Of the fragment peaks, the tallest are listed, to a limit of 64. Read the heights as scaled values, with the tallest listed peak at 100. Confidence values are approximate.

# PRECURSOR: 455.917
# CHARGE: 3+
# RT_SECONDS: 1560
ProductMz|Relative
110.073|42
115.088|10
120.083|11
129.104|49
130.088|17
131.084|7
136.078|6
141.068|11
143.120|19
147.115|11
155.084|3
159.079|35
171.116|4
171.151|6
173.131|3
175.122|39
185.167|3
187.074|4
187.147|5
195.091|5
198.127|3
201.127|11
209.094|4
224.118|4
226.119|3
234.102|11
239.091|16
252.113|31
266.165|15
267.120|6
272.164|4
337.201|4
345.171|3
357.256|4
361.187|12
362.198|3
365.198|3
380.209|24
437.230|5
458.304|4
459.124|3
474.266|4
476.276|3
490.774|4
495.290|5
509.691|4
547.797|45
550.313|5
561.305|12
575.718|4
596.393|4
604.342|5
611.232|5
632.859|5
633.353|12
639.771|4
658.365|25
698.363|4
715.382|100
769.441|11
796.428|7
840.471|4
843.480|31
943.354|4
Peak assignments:
175.12 y1 +R
361.19 y3 +AD
474.27 y4 +L
561.31 y5 +S
658.37 y6 +P
715.38 y7 +G
843.48 y8 +K
490.77 y9²⁺ +H
547.80 y11²⁺ +GG
604.34 y12²⁺ +I
632.86 y13²⁺ +G
159.08 b2 +TG
272.16 b3 +I
698.36 y7-NH3
141.07 b2-H2O
633.35 b7-H2O
131.08 a2
143.12 internal GI-CO
155.08 internal GP
171.12 internal GI
173.13 internal SL-CO
187.07 internal AD
195.09 internal GH
201.13 internal SL
252.11 internal GGH
266.17 internal HK
365.20 internal IGGH
380.21 internal GGHK
110.07 H immonium
Hits:
1. TGIGGHKGPSLADR: 99%
Mods: none; Molecular formula: C57H96N20O19; Calculated mass: 1364.7161 Da; Intensity explained: 67%; Organism: Homo sapiens; Observed mass: 1364.729 Da

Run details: Sample from Homo sapiens. Fragmented by HCD.